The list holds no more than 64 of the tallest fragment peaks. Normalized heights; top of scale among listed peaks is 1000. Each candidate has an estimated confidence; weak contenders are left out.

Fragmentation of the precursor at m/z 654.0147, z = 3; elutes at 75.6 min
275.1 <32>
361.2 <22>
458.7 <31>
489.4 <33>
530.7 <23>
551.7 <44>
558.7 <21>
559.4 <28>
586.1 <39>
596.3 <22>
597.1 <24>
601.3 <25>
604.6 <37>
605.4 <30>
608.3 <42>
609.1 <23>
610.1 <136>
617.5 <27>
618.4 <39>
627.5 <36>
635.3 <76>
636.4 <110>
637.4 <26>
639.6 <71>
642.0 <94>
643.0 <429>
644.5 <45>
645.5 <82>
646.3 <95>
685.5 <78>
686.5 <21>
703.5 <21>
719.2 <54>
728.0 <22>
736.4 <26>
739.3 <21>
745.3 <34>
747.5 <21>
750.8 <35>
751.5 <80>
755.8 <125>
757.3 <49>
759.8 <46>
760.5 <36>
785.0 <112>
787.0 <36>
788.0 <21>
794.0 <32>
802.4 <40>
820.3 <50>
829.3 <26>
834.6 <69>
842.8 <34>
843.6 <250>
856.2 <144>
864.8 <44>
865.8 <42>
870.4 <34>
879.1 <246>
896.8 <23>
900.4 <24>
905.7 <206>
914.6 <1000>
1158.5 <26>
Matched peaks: no ion series assigned
Sequence: no reliable match
Precursor neutral mass: 1959.022 Da

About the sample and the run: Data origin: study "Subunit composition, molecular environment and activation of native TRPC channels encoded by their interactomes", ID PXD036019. Species listed for the study: Mus musculus and Rattus norvegicus. Sample conditions: material: brain plasma membrane-enriched fraction; genotype: wild type; extract: solubilised in ComplexioLyte CL-91. Digested with trypsin. Fragment m/z values are accurate only to about 0.5.